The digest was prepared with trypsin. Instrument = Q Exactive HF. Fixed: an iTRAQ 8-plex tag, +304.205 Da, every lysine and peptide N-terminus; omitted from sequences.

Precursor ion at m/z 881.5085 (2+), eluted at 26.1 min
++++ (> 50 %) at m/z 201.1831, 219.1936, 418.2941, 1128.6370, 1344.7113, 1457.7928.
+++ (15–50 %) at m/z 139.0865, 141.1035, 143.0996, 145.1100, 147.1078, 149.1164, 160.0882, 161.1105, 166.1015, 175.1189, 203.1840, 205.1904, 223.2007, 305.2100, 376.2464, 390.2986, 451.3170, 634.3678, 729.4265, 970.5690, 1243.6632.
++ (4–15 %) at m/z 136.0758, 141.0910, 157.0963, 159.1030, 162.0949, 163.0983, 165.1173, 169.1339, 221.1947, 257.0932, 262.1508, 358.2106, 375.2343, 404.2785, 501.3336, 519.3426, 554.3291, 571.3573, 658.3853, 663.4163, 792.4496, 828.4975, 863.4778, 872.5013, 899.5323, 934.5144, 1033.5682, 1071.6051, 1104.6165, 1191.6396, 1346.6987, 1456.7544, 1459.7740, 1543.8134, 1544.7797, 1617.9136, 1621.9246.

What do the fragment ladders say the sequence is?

Precursor: m/z 881.5085; charge: 2+; neutral mass: 1761.002 Da.

y fragments, read from the C-terminus, starting with one water and one proton (19.018):
y1 175.1189: +156.1011 = R
y2 262.1508: +87.0319 = S
y3 375.2343: +113.0835 = L/I
y5 571.3573: +196.1230 = possibly P + V
y6 658.3853: +87.0280 = S
y7 729.4265: +71.0412 = A
y8 828.4975: +99.0710 = V
y9 899.5323: +71.0348 = A
y10 970.5690: +71.0367 = A
y11 1071.6051: +101.0361 = T
y12 1128.6370: +57.0319 = G
y13 1243.6632: +115.0262 = tentatively D
y14 1344.7113: +101.0481 = T
Last y ion to MH+: 417.30 = L/I with the terminal +304.21

Starting from a proton (1.007), the b series reads from the N-terminus:
b1 418.2941: +417.2868 = L/I with the terminal +304.21
b2 519.3426: +101.0485 = T
b3 634.3678: +115.0252 = tentatively D
b5 792.4496: +158.0818 = possibly A + S, or G + T
b6 863.4778: +71.0282 = A
b7 934.5144: +71.0366 = A
b8 1033.5682: +99.0538 = V
b9 1104.6165: +71.0483 = A
b10 1191.6396: +87.0231 = S

Sequence with mass gaps: LT{115.0252}GTAAVAS{196.1230}LSR. L is written for L/I.

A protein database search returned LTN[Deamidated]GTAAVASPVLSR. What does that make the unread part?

Gap 115.0252 -> N[Deamidated] (115.027)
Gap 196.1230 -> PV (196.121)
Peptide mass: 1760.994 Da (calculated).

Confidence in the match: 99%
Fragment ions: y1 (175.1189) | y2 (262.1508) | whole tag (305.2100) | y3-17 (358.2106) | y3 (375.2343) | a1 (390.2986) | b1 (418.2941) | b2-18 (501.3336) | b2 (519.3426) | y5-17 (554.3291) | y5 (571.3573) | b3 (634.3678) | y6 (658.3853) | y7 (729.4265) | b5 (792.4496) | y8 (828.4975) | b6 (863.4778) | precursor-18^2 (872.5013) | y9 (899.5323) | b7 (934.5144) | y10 (970.5690) | b8 (1033.5682) | y11 (1071.6051) | b9 (1104.6165) | y12 (1128.6370) | b10 (1191.6396) | y13 (1243.6632) | y14 (1344.7113)